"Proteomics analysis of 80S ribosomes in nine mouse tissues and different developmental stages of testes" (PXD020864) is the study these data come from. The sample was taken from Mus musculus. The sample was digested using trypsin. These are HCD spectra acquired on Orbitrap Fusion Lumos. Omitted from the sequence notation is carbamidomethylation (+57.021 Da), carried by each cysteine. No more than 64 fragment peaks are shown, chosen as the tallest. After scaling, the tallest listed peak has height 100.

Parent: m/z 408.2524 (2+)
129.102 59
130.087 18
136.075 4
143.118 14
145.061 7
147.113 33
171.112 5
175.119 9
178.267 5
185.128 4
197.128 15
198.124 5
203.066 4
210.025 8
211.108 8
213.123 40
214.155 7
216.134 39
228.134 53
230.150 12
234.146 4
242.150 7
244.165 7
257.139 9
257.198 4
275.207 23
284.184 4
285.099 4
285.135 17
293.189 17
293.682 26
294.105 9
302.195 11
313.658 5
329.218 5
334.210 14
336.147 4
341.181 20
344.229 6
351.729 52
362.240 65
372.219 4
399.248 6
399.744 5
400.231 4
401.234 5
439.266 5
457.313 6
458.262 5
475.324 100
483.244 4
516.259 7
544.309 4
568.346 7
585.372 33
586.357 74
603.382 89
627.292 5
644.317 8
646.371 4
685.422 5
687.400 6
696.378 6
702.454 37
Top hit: (+42.01)-AVQISKK
Est. probability: 99%
Other contenders: none
PTMs: acetylation on the N-terminus
Molecular formula: C36H66N10O11
Monoisotopic mass: 814.4913 Da
Matched intensity: 78%
Cleavages seen: 6 of 6
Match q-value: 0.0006
Protein: Small ribosomal subunit protein uS3 (Rps3, P62908)
Species: Mus musculus
Observed mass: 814.490 Da
Order not fixed by the main ion series: none
Peak assignments: 147.113 y_1; 275.207 y_2; 362.240 y_3; 475.324 y_4; 603.382 y_5; 302.195 y_5^2; 702.454 y_6; 351.729 y_6^2; 213.123 b_2; 341.181 b_3; 129.102 y_1-H2O; 130.087 y_1-NH3; 257.198 y_2-H2O; 344.229 y_3-H2O; 457.313 y_4-H2O; 585.372 y_5-H2O; 586.357 y_5-NH3; 293.189 y_5-H2O^2; 293.682 y_5-NH3^2; 685.422 y_6-NH3; 185.128 a_2; 399.248 precursor-H2O^2; 399.744 precursor-NH3^2; 198.124 internal-SK-H2O; 214.155 internal-QI-CO; 216.134 internal-SK; 228.134 internal-VQ; 242.150 internal-QI; 329.218 internal-ISK